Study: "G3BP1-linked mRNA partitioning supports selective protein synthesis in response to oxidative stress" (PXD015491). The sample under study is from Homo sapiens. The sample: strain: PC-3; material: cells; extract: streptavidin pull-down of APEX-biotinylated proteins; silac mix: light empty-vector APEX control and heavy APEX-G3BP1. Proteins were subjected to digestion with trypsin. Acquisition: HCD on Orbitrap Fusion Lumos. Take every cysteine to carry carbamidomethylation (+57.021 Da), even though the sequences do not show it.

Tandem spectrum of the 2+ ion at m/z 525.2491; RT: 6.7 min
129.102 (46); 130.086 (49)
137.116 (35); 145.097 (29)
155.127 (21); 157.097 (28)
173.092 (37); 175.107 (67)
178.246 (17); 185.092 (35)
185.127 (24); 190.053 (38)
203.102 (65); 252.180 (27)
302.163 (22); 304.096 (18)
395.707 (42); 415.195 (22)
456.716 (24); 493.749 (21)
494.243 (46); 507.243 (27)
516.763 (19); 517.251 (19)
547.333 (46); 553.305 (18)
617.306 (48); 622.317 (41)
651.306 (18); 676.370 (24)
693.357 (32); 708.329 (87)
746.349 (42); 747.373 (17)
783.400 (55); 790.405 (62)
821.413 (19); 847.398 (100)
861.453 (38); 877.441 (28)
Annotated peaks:
m/z 155.127: y1+ +K(+8)
m/z 302.163: y2+ +M(ox)
m/z 617.306: y5+ +SEV
m/z 746.349: y6+ +E
m/z 847.398: y7+ +T
m/z 203.102: b2+ +TT
m/z 137.116: y1-H2O+
m/z 553.305: y5-CH4SO+
m/z 783.400: y7-CH4SO+
m/z 415.195: y7-H2O++
m/z 185.092: b2-H2O+
m/z 175.107: a2+
Peptide call: TTTESEVM(ox)K(+8)
Confidence: confident
Molecular formula: C35[13C]6H72N8[15N]2O19S
Mass error: -0.1 ppm
Bonds covered: 5 of 8
Protein: C-1-tetrahydrofolate synthase, cytoplasmic (MTHFD1, P11586)
Species: Homo sapiens
Neutral mass: 1048.484 Da
Residues the ladder does not order: S5-V7